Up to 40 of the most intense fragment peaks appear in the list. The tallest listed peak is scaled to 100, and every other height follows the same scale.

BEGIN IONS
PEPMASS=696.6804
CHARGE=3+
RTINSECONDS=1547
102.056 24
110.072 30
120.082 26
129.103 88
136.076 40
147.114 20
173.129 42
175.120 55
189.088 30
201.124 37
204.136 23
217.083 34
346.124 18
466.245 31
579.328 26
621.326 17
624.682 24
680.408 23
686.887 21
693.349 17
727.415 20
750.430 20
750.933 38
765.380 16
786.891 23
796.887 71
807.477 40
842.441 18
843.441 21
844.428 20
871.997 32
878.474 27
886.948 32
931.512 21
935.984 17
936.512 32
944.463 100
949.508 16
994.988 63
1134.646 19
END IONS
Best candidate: VTDSLSRQEETDYLYLR
How sure: secure, 99%
Modifications: none | Molecular formula: C90H142N24O33 | Calculated mass: 2087.0171 Da | Error: +1.1 ppm | Intensity explained: 39% | Bond coverage: 8 of 16 | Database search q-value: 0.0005 | Protein: Cytochrome-c3 hydrogenase, gamma subunit (DEACI_4026, A0A8S0VYM7) | Residues: 72-88 | Species: Acididesulfobacillus acetoxydans | Residues the ladder does not order: S6-T11, Y13-L16
Fragment matches: y(15)^2+ (944.463); y(16)^2+ (994.988); y(1) (175.120); a(2) (173.129); Imm-Y (136.076); b(2) (201.124); y(14)^2+ (886.948); Imm-E (102.056); y(12)^2+ (786.891); y(13)^2+ (843.441); y(5) (727.415); y(6) (842.441); internal ETD (346.124)

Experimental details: The sample is from Acididesulfobacillus acetoxydans. The sample: strain: DSM 29876; material: cells; medium: anoxic basal medium with glycerol and yeast extract; time: mid-exponential phase; treatment: nitrate as electron acceptor (20 mM nitrate). The proteins underwent trypsin digestion. Data were collected with HCD fragmentation on Orbitrap Exploris 480.